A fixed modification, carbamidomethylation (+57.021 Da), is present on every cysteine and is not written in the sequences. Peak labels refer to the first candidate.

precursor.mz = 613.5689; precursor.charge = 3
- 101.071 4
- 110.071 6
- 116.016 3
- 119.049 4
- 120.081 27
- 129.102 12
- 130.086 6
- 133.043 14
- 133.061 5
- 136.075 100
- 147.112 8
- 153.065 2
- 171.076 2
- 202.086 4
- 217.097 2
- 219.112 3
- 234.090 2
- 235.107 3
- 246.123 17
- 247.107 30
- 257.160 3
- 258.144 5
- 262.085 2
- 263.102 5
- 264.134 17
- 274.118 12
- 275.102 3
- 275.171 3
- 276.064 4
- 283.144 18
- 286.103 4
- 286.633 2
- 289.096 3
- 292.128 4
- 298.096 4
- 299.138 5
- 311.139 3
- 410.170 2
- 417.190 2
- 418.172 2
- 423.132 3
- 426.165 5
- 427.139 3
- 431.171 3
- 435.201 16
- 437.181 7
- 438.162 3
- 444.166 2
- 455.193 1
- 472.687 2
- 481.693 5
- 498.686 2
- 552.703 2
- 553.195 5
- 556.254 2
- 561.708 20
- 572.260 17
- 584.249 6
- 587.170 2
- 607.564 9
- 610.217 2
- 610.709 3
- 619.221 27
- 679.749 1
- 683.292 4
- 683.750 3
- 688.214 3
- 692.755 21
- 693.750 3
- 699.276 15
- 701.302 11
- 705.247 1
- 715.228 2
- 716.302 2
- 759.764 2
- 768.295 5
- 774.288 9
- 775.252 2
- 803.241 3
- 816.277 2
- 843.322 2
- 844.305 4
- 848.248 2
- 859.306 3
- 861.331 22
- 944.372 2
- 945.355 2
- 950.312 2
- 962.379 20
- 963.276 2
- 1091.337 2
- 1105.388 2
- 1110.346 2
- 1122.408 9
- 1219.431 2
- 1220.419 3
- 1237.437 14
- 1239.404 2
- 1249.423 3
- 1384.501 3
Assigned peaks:
y1 +K	147.112
y2 +Q	275.171
y3 +C	435.201
y4 +H	572.260
y4 2+	286.633
y5 +E	701.302
y6 +C	861.331
y6 2+	431.171
y7 +T	962.379
y7 2+	481.693
y8 +C	1122.408
y8 2+	561.708
y9 +D	1237.437
y9 2+	619.221
y10 +F	1384.501
y10 2+	692.755
y11 2+ +Y	774.288
b2 +QY	292.128
b3 +Y	455.193
y1-H2O	129.102
y1-NH3	130.086
y2-H2O	257.160
y2-NH3	258.144
y3-H2O	417.190
y3-NH3	418.172
y5-H2O	683.292
y6-H2O	843.322
y6-NH3	844.305
y7-H2O	944.372
y7-NH3	945.355
y7-H2O 2+	472.687
y8-NH3	1105.388
y8-H2O 2+	552.703
y8-NH3 2+	553.195
y9-H2O	1219.431
y9-NH3	1220.419
y9-H2O 2+	610.217
y9-NH3 2+	610.709
y10-H2O 2+	683.750
b2-H2O	274.118
b2-NH3	275.102
b3-H2O	437.181
b3-NH3	438.162
b4-H2O	584.249
b5-H2O	699.276
b6-H2O	859.306
b9-H2O	1249.423
b10-H2O 2+	693.750
a1	101.071
a2	264.134
precursor-H2O 3+	607.564
CT-CO internal	234.090
FD-CO internal	235.107
CT internal	262.085
FD internal	263.102
DC internal	276.064
YF-CO internal	283.144
CQ internal	289.096
HC internal	298.096
YF internal	311.139
FDC internal	423.132
YFD internal	426.165
CEH internal	427.139
CEHC internal	587.170
imm(H)	110.071
imm(F)	120.081
imm(C(cam))	133.043
imm(Y)	136.075
Rank 1: QYYFDCTCEHCQK
Est. probability: 99%
Modifications: only the fixed ones
Chemical formula: C77H107N21O26S3
Mass error: -0.5 ppm
Bond coverage: 11 of 12
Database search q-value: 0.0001
Organism: Homo sapiens
Precursor neutral mass: 1837.685 Da
Order not shown by the fragments: Q1-Y2

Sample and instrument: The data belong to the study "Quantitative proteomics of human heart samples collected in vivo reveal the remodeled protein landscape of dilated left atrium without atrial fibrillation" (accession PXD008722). The sample derives from Homo sapiens. Experimental condition: material: right atrium biopsy; clinical group: mitral valve regurgitation; fraction: 12. Proteolysis: trypsin. MS2 spectra: HCD, acquired on Q Exactive.